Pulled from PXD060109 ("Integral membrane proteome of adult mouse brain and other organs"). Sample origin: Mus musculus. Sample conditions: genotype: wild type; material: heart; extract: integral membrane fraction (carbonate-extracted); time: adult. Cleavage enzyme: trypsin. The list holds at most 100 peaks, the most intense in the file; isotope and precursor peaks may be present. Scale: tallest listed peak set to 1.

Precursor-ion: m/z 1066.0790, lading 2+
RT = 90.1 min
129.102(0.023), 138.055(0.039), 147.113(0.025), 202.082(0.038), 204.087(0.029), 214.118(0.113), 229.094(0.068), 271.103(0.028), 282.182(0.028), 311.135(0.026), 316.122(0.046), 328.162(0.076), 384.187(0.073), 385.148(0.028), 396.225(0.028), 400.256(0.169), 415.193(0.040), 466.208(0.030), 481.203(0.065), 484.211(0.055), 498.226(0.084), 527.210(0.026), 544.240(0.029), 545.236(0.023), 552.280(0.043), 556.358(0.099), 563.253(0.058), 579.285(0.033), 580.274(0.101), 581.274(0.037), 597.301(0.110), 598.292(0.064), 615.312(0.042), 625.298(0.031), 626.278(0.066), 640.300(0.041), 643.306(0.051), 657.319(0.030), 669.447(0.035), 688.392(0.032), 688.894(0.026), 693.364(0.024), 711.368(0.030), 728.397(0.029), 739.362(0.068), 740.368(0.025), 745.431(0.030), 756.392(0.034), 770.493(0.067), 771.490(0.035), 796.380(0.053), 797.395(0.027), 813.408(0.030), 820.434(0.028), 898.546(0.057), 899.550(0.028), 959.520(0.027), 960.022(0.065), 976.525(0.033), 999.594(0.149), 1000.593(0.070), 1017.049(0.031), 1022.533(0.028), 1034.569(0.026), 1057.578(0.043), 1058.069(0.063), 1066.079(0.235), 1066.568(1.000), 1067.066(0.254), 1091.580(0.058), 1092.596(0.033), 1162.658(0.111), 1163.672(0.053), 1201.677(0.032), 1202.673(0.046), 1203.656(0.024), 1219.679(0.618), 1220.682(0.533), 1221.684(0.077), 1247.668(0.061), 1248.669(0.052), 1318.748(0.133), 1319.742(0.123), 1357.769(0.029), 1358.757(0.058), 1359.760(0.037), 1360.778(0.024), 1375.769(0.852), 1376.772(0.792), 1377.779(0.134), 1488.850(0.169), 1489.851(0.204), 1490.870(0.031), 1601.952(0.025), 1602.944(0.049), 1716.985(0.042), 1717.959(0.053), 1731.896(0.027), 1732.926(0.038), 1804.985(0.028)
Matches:
  VNNSS(fo)LIGVGYTQTLRPGVK - 0.85
Monoisotopic mass: 2130.1433 Da; Precursor mass error: +0.1 ppm; Intensity explained: 65%; Cleavages seen: 16 of 19; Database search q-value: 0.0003; From protein: Non-selective voltage-gated ion channel VDAC2 (Vdac2, Q60930); Residues: 249-268; Observed mass: 2130.143 Da; Order not shown by the fragments: V1-N2, P17-V19
Assignments: y13 (1375.769), y13 iso1 (1376.772), y11 (1219.679), y11 iso1 (1220.682), p^2+ (1066.079), y14 iso1 (1489.851), y4 (400.256), y14 (1488.850), y9 (999.594), y13 iso2 (1377.779), y12 (1318.748), y12 iso1 (1319.742), b2 (214.118), y10 (1162.658), y5 (556.358), y11 iso2 (1221.684), b3 (328.162), y9 iso1 (1000.593), internal-NN (229.094), b7-17 (739.362), y7 (770.493), b6-17 (626.278), y13-17 (1358.757), y8 (898.546), b8-17 (796.380), y10 iso1 (1163.672), b6 (643.306), y11-18 iso1 (1202.673), p-17^2+ (1057.578), y16 (1716.985), a6 (615.312), b4 (415.193), internal-NS (202.082), y13-17 iso1 (1359.760), y7 iso1 (771.490), y6 (669.447), b7 (756.392), y13^2+ (688.392), y11-18 (1201.677), b6-18 (625.298), b8 (813.408), y13-18 (1357.769), a7 (728.397), y8 iso1 (899.550), b16 (1731.896), y18^2+ (959.520), b3-17 (311.135), y13^2+ iso1 (688.894), b7-17 iso1 (740.368), y15 (1601.952), y1 (147.113), y1-18 (129.102)